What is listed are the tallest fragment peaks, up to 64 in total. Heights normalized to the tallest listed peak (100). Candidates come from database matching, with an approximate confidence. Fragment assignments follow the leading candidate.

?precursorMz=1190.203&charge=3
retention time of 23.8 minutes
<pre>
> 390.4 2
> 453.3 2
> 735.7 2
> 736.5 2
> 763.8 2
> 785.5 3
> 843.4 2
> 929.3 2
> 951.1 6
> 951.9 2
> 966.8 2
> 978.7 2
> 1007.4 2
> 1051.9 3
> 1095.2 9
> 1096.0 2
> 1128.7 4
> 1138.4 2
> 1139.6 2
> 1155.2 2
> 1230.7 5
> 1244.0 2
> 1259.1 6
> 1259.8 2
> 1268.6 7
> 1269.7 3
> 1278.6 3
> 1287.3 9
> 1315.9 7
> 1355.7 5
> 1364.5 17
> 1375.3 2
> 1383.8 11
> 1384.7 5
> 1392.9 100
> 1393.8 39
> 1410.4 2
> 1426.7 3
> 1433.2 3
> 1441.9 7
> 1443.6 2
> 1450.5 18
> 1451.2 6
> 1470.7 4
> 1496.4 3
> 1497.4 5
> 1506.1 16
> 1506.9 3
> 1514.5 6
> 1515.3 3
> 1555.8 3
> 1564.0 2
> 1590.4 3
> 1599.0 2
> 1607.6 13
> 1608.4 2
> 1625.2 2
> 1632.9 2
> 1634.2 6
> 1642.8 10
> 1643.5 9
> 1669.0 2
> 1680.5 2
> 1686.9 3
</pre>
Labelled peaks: -
Interpretation: unknown
Neutral mass: 3567.587 Da

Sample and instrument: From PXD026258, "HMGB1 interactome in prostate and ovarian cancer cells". Sampled organism(s): Homo sapiens. The sample: strain: PC-3; material: cancer cells; treatment: anti-THOC5 immunoprecipitation. Enzymatic digestion was performed using trypsin. Fragmentation: CID; instrument: LTQ Orbitrap Velos. MS2 resolution: low (0.5 m/z tolerance).